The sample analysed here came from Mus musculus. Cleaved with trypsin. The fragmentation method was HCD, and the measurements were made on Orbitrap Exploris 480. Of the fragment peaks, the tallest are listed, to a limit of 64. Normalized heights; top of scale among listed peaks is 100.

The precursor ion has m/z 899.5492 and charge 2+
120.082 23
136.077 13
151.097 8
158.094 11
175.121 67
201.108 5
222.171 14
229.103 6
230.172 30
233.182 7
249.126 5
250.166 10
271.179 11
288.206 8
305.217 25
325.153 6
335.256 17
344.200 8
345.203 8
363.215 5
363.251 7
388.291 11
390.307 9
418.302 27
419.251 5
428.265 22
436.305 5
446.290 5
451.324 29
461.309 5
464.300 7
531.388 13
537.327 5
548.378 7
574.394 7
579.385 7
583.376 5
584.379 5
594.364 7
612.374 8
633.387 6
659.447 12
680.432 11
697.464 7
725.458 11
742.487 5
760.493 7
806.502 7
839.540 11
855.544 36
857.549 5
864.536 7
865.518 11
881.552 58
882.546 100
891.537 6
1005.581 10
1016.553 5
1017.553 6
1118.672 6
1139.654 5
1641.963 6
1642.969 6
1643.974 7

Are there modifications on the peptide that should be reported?
Yes, modified as follows: a TMTpro tag on the N-terminus and a TMTpro tag on K10.

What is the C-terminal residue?
Lysine, written K.

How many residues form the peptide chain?
The peptide has 10 residues.

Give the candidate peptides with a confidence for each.
[+304.2071]-LLQTMNLTQK[+304.2071]
Conf.: confident, 99%

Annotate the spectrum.
cleaved tag (305.217); a1 (390.307); b1 (418.302); y1 (451.324); b2 (531.388); y2 (579.385); b3 (659.447); y3 (680.432); b4-H2O (742.487); b4 (760.493); b5 (891.537); b6 (1005.581); b7 (1118.672); y7 (1139.654)

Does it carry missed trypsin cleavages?
No missed cleavages.

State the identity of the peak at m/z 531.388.
The signal at m/z 531.388 corresponds to b2, namely the first 2 residues (LL), charge 1+.

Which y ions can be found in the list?
y1, y2, y3 and y7.

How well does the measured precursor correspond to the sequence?
Calculated m/z 899.5412 implies an error of +8.8 ppm.